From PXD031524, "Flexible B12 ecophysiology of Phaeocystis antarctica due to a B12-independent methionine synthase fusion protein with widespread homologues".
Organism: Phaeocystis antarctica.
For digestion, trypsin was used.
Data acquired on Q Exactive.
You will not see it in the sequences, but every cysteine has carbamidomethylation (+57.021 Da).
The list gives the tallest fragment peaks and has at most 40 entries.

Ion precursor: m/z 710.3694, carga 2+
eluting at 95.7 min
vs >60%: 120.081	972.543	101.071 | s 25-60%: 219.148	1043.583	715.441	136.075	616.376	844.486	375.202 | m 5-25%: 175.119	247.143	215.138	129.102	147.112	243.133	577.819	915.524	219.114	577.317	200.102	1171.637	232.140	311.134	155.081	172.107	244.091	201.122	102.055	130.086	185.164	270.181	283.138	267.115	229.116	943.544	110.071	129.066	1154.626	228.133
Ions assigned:
y1	147.112
y6	715.441
y8	943.544
b2	243.133
y1-H2O	129.102
y1-NH3	130.086
a2	215.138
imm E	102.055
Candidate peptides:
1. LESM[Oxidation]DILNDLLK, probable, 90%
Modifications: oxidation on M4; Molecular formula: C61H106N14O22S; Calculated monoisotopic mass: 1418.7327 Da; Error: -5.9 ppm; Share of listed intensity explained: 17%; Bond coverage: 4 of 11; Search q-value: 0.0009; Source protein: HEAT repeat-containing protein 1 (PANT1444_LOCUS11801, A0A7S0EU63); Species: Phaeocystis antarctica
Further peaks fit a co-eluting peptide: FVQAGAEVSALLGR/2 at m/z 709.39, with y1 175.119, y2 232.140, b2 247.143, b3 375.202, y6 616.376, y8 844.486, y9 915.524, y10 972.543, y11 1043.583, y12 1171.637